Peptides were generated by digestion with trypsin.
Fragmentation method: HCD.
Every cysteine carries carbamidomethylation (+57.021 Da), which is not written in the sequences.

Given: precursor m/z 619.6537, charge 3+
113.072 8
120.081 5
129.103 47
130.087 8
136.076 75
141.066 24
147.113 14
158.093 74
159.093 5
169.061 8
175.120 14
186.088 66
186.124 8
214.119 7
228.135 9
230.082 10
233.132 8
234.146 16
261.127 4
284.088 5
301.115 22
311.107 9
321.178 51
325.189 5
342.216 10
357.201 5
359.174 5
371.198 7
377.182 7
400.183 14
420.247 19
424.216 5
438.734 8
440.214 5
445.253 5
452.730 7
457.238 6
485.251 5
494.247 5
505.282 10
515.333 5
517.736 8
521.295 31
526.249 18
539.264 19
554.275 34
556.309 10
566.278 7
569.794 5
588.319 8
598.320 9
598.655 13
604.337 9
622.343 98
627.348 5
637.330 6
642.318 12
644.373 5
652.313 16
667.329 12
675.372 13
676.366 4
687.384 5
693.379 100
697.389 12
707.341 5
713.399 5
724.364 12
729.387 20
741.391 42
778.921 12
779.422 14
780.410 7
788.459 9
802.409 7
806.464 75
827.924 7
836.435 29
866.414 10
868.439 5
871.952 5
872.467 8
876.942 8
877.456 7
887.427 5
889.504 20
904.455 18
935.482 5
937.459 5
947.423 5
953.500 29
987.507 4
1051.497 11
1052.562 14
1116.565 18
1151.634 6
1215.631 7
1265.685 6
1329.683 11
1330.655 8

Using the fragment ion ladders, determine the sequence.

The precursor has m/z 619.6537 and charge 3+, which gives a neutral mass of 1855.939 Da.

The y-ion series, read from the C-terminus, with a start of 19.018 (water plus a proton):
y1 147.113: +128.095 = K
y2 234.146: +87.033 = S
y3 321.178: +87.032 = S
y4 420.247: +99.069 = V
y5 521.295: +101.048 = T
y6 622.343: +101.048 = T
y7 693.379: +71.036 = A
y8 806.464: +113.085 = L/I
y9 953.500: +147.036 = M(+15.99)
y10 1116.565: +163.065 = Y
y11 1215.631: +99.066 = V
y12 1329.683: +114.052 = N
Last y ion to MH+: 527.26 = a gap, not read here

For the b series, read from the N-terminus and start from a proton (1.007):
b2 186.088: +185.081 = a gap that could be A + N, or G + Q
b3 301.115: +115.027 = D
b4 400.183: +99.068 = V
b6 642.318: +242.135 = a gap that could be E + L/I, or K + N
b7 741.391: +99.073 = V
b8 904.455: +163.064 = Y
b9 1051.497: +147.042 = M(+15.99)

b 400.183 plus y 1329.683 differs from the neutral mass plus two protons by 128.09 = K

From these steps alone: (185.081 Da)DVKNVYM(+15.99)LATTVSSK. L is written for L/I.

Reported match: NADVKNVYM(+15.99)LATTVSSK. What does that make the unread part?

185.081 = NA (calculated 185.080)
Peptide mass: 1855.935 Da (calculated).

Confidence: 99%
Peak assignments: y1 at 147.113, y2 at 234.146, y3 at 321.178, y4 at 420.247, y5 at 521.295, y6 at 622.343, y7 at 693.379, y8 at 806.464, y9 at 953.500, y10 at 1116.565, y11 at 1215.631, y12 at 1329.683, y13²⁺ at 729.387, y14²⁺ at 778.921, y15²⁺ at 836.435, y16²⁺ at 871.952, b2 at 186.088, b3 at 301.115, b4 at 400.183, b6 at 642.318, b7 at 741.391, b7²⁺ at 371.198, b8 at 904.455, b8²⁺ at 452.730, b9 at 1051.497, b9²⁺ at 526.249, y1-H2O at 129.103, y1-NH3 at 130.087, y6-H2O at 604.337, y7-H2O at 675.372, y8-H2O at 788.459, y9-CH4SO at 889.504, y9-H2O at 935.482, y10-CH4SO at 1052.562, y11-CH4SO at 1151.634, y12-CH4SO at 1265.685, y13-CH4SO²⁺ at 697.389, y15-NH3²⁺ at 827.924, b2-NH3 at 169.061, b3-NH3 at 284.088, b7-NH3 at 724.364, b8-NH3 at 887.427, b9-NH3²⁺ at 517.736, a2 at 158.093, a7 at 713.399, precursor-CH4SO³⁺ at 598.320, internal NV-CO at 186.124, internal NV at 214.119, internal M(+15.99)L-CO at 233.132, internal M(+15.99)L at 261.127, internal YM(+15.99) at 311.107, internal VKN at 342.216, internal NVY at 377.182, internal DVKN at 457.238, internal KNVY at 505.282, immonium Y at 136.076, precursor-CH4SO³⁺+i at 598.655, y14²⁺+i at 779.422